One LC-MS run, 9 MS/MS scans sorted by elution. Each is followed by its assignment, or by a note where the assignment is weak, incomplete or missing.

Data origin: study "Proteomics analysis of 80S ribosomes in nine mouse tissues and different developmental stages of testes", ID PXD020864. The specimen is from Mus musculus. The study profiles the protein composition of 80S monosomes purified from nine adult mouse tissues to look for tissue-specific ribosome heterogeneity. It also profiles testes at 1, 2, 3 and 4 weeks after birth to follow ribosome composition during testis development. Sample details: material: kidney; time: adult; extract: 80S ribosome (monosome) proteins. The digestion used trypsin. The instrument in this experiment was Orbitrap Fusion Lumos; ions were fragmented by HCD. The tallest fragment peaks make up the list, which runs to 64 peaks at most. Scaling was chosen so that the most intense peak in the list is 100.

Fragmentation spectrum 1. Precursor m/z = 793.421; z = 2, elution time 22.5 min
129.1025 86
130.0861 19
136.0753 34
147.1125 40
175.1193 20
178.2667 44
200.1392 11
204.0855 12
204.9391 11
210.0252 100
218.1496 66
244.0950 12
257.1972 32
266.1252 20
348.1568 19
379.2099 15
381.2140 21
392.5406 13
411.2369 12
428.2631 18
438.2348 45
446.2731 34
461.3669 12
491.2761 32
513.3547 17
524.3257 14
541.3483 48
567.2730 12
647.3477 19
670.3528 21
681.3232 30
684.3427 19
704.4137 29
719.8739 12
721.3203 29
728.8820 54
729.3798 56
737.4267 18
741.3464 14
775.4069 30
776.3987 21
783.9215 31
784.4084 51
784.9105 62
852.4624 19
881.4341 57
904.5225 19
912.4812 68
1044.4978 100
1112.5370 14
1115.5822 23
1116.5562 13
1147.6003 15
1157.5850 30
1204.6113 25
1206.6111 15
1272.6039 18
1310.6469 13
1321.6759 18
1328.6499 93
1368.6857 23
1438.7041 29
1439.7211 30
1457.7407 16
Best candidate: KKGNIYSLNEGYAK with an M+1 precursor (confidence 0.99)
Theoretical neutral mass: 1583.8308 Da; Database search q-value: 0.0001; Residues the ladder does not order: G3-N4, S7-L8
Assigned peaks: 147.1125: y1, 218.1496: y2, 381.2140: y3, 438.2348: y4, 567.2730: y5, 681.3232: y6, 881.4341: y8, 1044.4978: y9, 1157.5850: y10, 1328.6499: y12, 728.8820: y13++, 257.1972: b2, 428.2631: b4, 541.3483: b5, 704.4137: b6, 904.5225: b8, 1147.6003: b10, 1204.6113: b11, 684.3427: b12++, 1438.7041: b13, 719.8739: b13++, 129.1025: y1-H2O, 130.0861: y1-NH3, 200.1392: y2-H2O, 776.3987: y7-H2O, 1310.6469: y12-H2O, 1439.7211: y13-NH3, 411.2369: b4-NH3, 524.3257: b5-NH3, 513.3547: a5, 783.9215: precursor-H2O++, 784.4084: precursor-NH3++, 244.0950: internal-NE, 136.0753: immonium Y, 729.3798: y13++ isotope, 784.9105: precursor-NH3++ isotope

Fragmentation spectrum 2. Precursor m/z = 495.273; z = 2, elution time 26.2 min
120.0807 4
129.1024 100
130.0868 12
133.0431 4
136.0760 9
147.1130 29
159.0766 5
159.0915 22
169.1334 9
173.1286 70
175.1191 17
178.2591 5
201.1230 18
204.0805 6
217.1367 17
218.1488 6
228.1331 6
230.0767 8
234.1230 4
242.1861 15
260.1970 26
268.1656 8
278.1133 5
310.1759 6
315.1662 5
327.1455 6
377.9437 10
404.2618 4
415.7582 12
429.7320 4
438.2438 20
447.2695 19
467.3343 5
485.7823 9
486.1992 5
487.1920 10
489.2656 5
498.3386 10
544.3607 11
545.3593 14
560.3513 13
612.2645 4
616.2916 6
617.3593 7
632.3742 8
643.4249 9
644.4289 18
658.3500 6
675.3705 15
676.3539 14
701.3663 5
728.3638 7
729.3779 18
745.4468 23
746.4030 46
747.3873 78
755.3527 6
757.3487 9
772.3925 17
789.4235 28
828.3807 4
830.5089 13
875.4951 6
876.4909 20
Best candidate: SLNDITK[+43.0058]R (confidence 0.90)
Theoretical neutral mass: 988.5302 Da; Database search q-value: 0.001; Organism: Mus musculus; Residues the ladder does not order: S1-L2, T6-K7
Assigned peaks: 175.1191: y1, 447.2695: y3, 560.3513: y4, 675.3705: y5, 789.4235: y6, 201.1230: b2, 315.1662: b3, 658.3500: y5-NH3, 772.3925: y6-NH3, 173.1286: a2

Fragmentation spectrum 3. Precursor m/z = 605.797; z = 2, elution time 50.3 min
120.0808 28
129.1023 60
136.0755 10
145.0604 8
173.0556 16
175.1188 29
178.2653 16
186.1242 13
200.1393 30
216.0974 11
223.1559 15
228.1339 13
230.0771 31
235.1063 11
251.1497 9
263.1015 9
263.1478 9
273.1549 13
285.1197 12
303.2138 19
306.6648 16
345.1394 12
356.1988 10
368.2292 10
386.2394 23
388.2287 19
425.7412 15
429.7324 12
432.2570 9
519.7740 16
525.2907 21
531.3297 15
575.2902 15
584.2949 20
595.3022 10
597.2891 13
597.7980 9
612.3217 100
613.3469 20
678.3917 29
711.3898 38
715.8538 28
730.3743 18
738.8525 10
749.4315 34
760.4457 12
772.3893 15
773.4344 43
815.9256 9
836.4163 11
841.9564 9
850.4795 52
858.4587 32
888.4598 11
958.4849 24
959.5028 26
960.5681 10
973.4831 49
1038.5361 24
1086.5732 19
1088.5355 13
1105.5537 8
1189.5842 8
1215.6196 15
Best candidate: [+43.0058]-EGMTAFVEKR (confidence 0.90)
Theoretical neutral mass: 1209.5812 Da; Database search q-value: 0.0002; Organism: Mus musculus; Residues the ladder does not order: none
Assigned peaks: 175.1188: y1, 303.2138: y2, 432.2570: y3, 531.3297: y4, 678.3917: y5, 749.4315: y6, 850.4795: y7, 425.7412: y7++, 1038.5361: y9, 519.7740: y9++, 173.0556: b1, 230.0771: b2, 145.0604: a1, 597.2891: precursor-NH3++, 120.0808: immonium F

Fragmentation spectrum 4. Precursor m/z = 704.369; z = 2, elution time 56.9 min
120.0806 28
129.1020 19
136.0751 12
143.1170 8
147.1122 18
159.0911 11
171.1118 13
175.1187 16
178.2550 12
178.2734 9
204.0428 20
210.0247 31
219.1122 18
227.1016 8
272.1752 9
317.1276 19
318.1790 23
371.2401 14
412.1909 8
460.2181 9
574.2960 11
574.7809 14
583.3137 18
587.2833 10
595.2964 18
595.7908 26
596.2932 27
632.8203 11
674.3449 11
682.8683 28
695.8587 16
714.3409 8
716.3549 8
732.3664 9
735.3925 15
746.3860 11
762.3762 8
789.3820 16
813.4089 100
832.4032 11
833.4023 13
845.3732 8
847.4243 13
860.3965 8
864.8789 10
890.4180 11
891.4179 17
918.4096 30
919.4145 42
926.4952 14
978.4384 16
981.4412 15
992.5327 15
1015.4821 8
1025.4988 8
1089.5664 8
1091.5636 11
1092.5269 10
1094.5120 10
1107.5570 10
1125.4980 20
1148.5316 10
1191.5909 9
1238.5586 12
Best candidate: FAVYLPPQAESGK with an M+1 precursor (confidence 0.90)
Theoretical neutral mass: 1405.7242 Da; Residues the ladder does not order: F1-A2, P7-G12
Assigned peaks: 147.1122: y1, 716.3549: y7, 813.4089: y8, 926.4952: y9, 219.1122: b2, 318.1790: b3, 129.1020: y1-H2O, 120.0806: immonium F, 136.0751: immonium Y

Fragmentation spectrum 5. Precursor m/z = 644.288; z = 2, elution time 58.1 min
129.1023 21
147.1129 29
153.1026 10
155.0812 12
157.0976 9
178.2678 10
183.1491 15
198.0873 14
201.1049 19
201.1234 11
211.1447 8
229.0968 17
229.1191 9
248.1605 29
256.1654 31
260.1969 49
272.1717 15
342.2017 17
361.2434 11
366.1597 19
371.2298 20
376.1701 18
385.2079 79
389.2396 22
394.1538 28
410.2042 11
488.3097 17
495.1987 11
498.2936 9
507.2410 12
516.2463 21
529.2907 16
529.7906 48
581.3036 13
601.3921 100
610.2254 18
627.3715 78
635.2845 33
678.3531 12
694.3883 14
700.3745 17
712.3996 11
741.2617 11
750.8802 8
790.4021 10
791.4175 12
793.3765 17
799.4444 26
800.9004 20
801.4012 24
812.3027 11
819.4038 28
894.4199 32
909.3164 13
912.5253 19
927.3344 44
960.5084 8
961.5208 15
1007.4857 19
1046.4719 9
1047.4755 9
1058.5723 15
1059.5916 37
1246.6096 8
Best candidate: C[+39.9949]LHTDMADITK (confidence 0.75)
Assigned peaks: 147.1129: y1, 248.1605: y2, 361.2434: y3, 678.3531: y6, 793.3765: y7, 894.4199: y8, 516.2463: y9++, 394.1538: b3, 495.1987: b4, 610.2254: b5, 741.2617: b6, 812.3027: b7, 927.3344: b8, 129.1023: y1-H2O, 529.2907: y5-H2O, 507.2410: y9-H2O++, 909.3164: b8-H2O, 229.0968: a2, 366.1597: a3, 635.2845: precursor-H2O++

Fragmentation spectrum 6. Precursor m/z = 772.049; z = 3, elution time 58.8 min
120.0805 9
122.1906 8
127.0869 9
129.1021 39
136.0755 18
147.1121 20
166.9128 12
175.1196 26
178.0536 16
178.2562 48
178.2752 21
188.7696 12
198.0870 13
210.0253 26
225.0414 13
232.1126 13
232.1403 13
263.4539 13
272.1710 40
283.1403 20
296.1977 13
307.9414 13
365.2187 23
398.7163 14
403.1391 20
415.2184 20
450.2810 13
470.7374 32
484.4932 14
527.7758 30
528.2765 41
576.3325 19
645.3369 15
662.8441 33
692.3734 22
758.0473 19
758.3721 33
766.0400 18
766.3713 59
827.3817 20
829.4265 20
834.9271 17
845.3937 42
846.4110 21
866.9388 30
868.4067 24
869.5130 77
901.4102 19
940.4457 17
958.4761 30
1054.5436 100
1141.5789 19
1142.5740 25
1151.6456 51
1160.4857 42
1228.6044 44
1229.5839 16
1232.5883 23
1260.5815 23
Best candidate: [+43.0058]-IRENMASLQSSPQHQELFR (confidence 0.50)
Assigned peaks: 175.1196: y1, 692.3734: y5, 829.4265: y6, 415.2184: y6++, 1054.5436: y8, 527.7758: y8++, 1141.5789: y9, 1228.6044: y10, 758.3721: b6, 845.3937: b7, 958.4761: b8, 1260.5815: b11, 940.4457: b16++, 827.3817: b7-H2O, 470.7374: b8-H2O++, 129.1021: a1, 766.0400: precursor-H2O+++, 766.3713: precursor-NH3+++, 120.0805: immonium F, 1142.5740: y9 isotope

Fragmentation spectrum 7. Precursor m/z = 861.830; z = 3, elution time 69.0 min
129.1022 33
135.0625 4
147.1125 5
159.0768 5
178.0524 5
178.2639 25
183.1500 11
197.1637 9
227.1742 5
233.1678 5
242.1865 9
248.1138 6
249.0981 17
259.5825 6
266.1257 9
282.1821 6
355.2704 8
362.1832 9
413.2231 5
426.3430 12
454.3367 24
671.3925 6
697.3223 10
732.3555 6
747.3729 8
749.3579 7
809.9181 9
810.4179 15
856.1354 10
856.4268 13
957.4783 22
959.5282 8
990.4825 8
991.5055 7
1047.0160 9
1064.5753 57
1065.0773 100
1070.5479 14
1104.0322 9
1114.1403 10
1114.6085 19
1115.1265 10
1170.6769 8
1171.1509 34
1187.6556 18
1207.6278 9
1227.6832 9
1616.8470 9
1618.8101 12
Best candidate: KILVPALMVTAEKDIVLRPEMSK with an M+2 precursor (confidence 0.90)
Theoretical neutral mass: 2580.4747 Da; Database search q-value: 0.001; Organism: Mus musculus; Residues the ladder does not order: K1-I2, P5-V9, T10-K13, D14-I15, V16-L17, R18-S22
Assigned peaks: 147.1125: y1, 747.3729: y6, 959.5282: y8, 1187.6556: y10, 1616.8470: y14, 1064.5753: y19++, 1170.6769: y21++, 242.1865: b2, 355.2704: b3, 454.3367: b4, 129.1022: y1-H2O, 426.3430: a4, 282.1821: internal-PAL, 413.2231: internal-PALM, 1065.0773: y19++ isotope

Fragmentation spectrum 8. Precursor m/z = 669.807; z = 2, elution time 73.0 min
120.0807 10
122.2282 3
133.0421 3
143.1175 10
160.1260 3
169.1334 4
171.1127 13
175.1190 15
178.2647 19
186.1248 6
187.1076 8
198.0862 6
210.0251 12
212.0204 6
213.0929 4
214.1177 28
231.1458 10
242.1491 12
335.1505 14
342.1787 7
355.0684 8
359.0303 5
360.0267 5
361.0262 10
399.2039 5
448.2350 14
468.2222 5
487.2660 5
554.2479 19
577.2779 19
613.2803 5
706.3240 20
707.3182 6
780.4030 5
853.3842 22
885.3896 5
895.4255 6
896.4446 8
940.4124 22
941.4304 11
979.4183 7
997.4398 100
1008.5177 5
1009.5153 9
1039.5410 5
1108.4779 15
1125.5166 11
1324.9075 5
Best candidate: [+43.0058]-GLQGSFEELC[+57.0215]R (confidence 0.90)
Theoretical neutral mass: 1337.6034 Da; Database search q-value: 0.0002; Organism: Mus musculus; Residues the ladder does not order: G1-L2
Assigned peaks: 175.1190: y1, 335.1505: y2, 448.2350: y3, 577.2779: y4, 706.3240: y5, 853.3842: y6, 940.4124: y7, 997.4398: y8, 1125.5166: y9, 214.1177: b2, 342.1787: b3, 399.2039: b4, 979.4183: y8-H2O, 1108.4779: y9-NH3, 554.2479: y9-H2O++, 468.2222: b5-H2O, 186.1248: a2, 242.1491: internal-LQ, 120.0807: immonium F, 133.0421: immonium C(cam)

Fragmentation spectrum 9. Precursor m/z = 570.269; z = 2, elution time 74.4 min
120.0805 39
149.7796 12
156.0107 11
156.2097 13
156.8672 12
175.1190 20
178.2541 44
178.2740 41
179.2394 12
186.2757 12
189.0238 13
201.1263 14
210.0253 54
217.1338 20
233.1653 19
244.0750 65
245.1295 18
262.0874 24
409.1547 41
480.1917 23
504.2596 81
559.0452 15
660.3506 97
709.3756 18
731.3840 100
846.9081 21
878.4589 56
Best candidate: [+43.0058]-SMFAGVPTMR (confidence 0.90)
Theoretical neutral mass: 1138.5263 Da; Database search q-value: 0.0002; Organism: Mus musculus; Residues the ladder does not order: S1-M2, G5-V6, P7-M9
Assigned peaks: 175.1190: y1, 504.2596: y4, 660.3506: y6, 731.3840: y7, 878.4589: y8, 262.0874: b2, 409.1547: b3, 480.1917: b4, 244.0750: b2-H2O, 120.0805: immonium F